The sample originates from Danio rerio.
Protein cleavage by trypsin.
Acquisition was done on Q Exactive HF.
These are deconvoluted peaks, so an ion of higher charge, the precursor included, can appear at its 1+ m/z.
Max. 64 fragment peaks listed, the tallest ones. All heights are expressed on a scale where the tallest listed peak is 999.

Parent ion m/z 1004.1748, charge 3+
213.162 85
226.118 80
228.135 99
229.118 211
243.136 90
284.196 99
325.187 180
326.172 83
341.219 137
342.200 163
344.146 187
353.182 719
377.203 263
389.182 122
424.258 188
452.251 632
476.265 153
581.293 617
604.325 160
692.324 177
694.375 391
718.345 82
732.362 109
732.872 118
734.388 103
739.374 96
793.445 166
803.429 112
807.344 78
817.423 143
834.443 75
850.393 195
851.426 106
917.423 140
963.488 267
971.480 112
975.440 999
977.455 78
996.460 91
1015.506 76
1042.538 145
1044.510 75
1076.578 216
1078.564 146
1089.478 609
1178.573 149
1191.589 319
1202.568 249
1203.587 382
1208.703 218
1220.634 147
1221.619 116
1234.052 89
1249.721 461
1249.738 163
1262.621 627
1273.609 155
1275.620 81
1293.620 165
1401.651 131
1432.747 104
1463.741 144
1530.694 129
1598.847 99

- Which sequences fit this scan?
  [Gln->pyro-Glu]-QQLVELVVEQAFLEQALNPADTDSVDR - 99%

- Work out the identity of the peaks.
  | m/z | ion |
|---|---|
| 975.440 | y9+ |
| 353.182 | b3+ |
| 452.251 | b4+ |
| 581.293 | b5+ |
| 1089.478 | y10+ |
| 694.375 | b6+ |
| 1202.568 | y11+ |
| 229.118 | int. VE |
| 424.258 | a4+ |
| 325.187 | a3+ |
| 692.324 | y6+ |
| 793.445 | b7+ |
| 342.200 | int. LVE |
| 1273.609 | y12+ |
| 1220.634 | b11+ |
| 341.219 | int. QLV |
| 1401.651 | y13+ |
| 1530.694 | y14+ |
| 228.135 | int. LN |
| 243.136 | int. EL |
| 213.162 | int. LV |
| 807.344 | y7+ |